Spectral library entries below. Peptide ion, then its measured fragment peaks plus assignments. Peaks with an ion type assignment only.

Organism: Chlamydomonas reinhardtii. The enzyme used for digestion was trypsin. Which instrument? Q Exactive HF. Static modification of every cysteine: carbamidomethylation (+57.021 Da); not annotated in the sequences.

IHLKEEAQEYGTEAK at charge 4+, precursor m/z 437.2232
102.0554 68 imm. E
110.0716 66 imm. H
129.1023 170 y1-H2O
136.0757 474 imm. Y
147.1128 60 y1
218.1499 198 y2
223.1552 48 a2
251.1501 285 b2
270.1089 109 internal GTE-H2O
288.1179 41 internal GTE
329.1823 166 y3-H2O
347.1929 72 y3
359.1574 48 internal GTEA
364.2333 192 b3
366.7072 43 b6-H2O^2
448.2413 184 y4
487.2496 466 y5-H2O
505.2620 999 y5
530.7714 56 b9-H2O^2
539.7787 73 b9^2
603.3584 113 b5-H2O
621.3647 72 b5
650.3079 98 y6-H2O
668.3225 141 y6
691.3336 103 b12-H2O^2
732.4042 296 b6-H2O
803.4419 63 b7-H2O
821.4493 283 b7
932.4842 204 b8-NH3
949.5098 188 b8
Conf.: secure

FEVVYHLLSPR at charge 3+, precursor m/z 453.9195
110.0715 68 imm. H
120.0809 330 imm. F
136.0758 220 imm. Y
175.1186 82 y1
201.1237 80 internal LS
227.1748 55 internal LL
229.1190 76 internal EV
249.1233 111 a2
255.1438 55 y2-NH3
272.1691 64 y2
277.1190 69 b2
348.1909 155 a3
361.7186 217 y6^2
472.2886 374 y4
585.3737 487 y5
722.4353 490 y6
885.4905 999 y7
Conf.: secure